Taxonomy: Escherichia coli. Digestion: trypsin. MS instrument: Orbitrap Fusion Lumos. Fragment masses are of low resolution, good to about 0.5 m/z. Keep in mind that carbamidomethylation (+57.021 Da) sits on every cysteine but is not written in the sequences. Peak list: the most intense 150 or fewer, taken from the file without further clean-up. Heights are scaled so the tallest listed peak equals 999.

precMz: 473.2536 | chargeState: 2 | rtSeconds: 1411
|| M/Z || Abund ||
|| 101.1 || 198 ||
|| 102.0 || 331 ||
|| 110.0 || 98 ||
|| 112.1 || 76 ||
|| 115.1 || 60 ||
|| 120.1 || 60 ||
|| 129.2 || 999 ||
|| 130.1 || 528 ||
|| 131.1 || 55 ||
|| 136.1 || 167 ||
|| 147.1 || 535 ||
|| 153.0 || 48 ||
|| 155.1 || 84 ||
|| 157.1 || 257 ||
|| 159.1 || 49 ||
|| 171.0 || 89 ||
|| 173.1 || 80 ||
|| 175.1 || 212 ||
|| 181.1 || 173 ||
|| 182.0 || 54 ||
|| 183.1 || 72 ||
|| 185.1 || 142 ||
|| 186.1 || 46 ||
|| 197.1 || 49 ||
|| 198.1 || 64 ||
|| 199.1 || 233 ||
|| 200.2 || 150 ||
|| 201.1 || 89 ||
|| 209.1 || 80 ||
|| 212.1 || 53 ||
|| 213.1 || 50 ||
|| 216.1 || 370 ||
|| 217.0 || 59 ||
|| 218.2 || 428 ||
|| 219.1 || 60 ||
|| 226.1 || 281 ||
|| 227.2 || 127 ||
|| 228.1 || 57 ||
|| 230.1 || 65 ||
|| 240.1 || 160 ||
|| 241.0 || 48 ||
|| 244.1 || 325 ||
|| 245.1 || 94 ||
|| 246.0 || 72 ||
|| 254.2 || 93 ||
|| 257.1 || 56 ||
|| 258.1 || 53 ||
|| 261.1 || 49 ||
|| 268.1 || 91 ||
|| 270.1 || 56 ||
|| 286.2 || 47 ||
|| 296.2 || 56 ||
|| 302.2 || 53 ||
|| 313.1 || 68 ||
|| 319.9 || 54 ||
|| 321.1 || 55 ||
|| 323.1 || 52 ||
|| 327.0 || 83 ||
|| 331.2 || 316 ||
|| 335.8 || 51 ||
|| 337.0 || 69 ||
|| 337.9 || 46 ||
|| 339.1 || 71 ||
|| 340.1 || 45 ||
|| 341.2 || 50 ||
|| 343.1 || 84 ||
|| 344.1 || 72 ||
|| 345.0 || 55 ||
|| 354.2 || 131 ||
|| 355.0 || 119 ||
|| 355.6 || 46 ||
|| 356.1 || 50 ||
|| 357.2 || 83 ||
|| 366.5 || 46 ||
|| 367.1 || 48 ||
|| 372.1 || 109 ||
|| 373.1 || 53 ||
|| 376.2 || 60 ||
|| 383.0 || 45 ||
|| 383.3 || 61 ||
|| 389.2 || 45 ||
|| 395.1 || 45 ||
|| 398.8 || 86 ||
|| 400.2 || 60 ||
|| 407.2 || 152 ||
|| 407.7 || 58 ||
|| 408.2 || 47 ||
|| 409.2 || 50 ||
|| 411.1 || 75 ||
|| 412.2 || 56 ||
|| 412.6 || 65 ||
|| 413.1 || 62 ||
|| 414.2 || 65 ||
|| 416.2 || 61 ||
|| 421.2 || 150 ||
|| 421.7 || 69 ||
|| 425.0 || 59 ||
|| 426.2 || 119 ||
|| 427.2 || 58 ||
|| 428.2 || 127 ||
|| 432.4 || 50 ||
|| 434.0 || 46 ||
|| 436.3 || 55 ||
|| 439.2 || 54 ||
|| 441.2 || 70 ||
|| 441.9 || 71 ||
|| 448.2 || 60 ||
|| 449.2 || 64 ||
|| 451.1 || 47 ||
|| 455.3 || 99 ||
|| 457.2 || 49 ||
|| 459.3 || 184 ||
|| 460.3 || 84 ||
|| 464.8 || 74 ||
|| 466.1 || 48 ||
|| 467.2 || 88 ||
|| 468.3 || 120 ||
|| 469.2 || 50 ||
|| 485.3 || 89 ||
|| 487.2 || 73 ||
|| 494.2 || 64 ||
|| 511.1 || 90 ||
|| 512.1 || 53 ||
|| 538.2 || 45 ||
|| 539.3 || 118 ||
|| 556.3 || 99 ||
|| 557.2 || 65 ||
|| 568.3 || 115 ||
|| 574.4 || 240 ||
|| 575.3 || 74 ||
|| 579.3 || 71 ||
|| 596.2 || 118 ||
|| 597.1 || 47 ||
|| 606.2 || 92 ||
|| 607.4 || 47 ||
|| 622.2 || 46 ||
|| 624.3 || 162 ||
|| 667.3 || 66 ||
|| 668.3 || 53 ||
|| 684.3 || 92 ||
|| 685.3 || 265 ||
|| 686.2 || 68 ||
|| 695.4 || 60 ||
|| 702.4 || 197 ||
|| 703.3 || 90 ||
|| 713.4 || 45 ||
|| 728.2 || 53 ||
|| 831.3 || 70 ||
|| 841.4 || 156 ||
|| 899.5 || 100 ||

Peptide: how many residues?
Residue count: 8.

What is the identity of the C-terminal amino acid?
K (lysine).

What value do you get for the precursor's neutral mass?
944.493 Da, the result of (m/z minus 1.00728) times 2.

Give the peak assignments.
129.2 y_1-H2O | 147.1 y_1 | 216.1 a_2 | 218.2 y_2 | 226.1 b_2-H2O | 244.1 b_2 | 331.2 y_3 | 354.2 b_3-H2O | 372.1 b_3 | 459.3 y_4 | 487.2 b_4 | 574.4 y_5 | 575.3 y_5 isotope | 702.4 y_6 | 703.3 y_6 isotope

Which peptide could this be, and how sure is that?
* NEQDKLAK, probability 99%

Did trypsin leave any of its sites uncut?
1 left uncut: after K5.

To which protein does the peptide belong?
Phosphonates-binding periplasmic protein (phnD, P16682), residues 302 to 309.